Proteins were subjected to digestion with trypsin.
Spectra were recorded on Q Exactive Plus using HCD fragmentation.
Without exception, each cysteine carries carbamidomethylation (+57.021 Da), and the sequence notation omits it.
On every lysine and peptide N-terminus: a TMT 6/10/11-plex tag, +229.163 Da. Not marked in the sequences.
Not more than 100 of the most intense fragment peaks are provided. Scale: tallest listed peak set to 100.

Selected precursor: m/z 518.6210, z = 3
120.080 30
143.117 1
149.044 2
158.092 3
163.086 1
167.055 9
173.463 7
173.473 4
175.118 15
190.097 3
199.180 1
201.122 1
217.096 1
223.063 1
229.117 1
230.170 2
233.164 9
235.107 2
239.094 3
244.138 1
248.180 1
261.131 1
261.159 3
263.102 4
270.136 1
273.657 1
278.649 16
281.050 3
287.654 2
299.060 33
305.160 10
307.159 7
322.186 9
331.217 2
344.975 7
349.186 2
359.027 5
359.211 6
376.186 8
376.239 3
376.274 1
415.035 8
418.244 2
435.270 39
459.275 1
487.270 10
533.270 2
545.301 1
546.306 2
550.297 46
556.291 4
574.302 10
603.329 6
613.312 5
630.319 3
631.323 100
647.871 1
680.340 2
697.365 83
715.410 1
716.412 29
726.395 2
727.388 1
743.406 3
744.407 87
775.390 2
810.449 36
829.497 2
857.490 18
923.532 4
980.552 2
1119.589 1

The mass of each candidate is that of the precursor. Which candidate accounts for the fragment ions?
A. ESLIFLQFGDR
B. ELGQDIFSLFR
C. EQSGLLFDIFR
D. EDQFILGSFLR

Candidate C: EQSGLLFDIFR. Matched b and y ions: 2 for A, 5 for B, 16 for C and 4 for D.

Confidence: very high
Marked peaks: y1 at 175.118, y2 at 322.186, y3 at 435.270, y4 at 550.297, y5 at 697.365, y5²⁺ at 349.186, y6 at 810.449, y7 at 923.532, y8 at 980.552, b1 at 359.211, b2 at 487.270, b3 at 574.302, b4 at 631.323, b5 at 744.407, b6 at 857.490, b8 at 1119.589, y1-NH3 at 158.092, y2-NH3 at 305.160, y3-NH3 at 418.244, y4-NH3 at 533.270, y5-NH3 at 680.340, b3-H2O at 556.291, b4-H2O at 613.312, b5-H2O at 726.395, a1 at 331.217, a2 at 459.275, a3 at 546.306, a4 at 603.329, a5 at 716.412, a6 at 829.497, int. DI-CO at 201.122, int. DI at 229.117, int. LF-CO at 233.164, int. FD-CO at 235.107, int. LF at 261.159, int. FD at 263.102, int. LFD at 376.186, F immonium at 120.080, intact tag at 230.170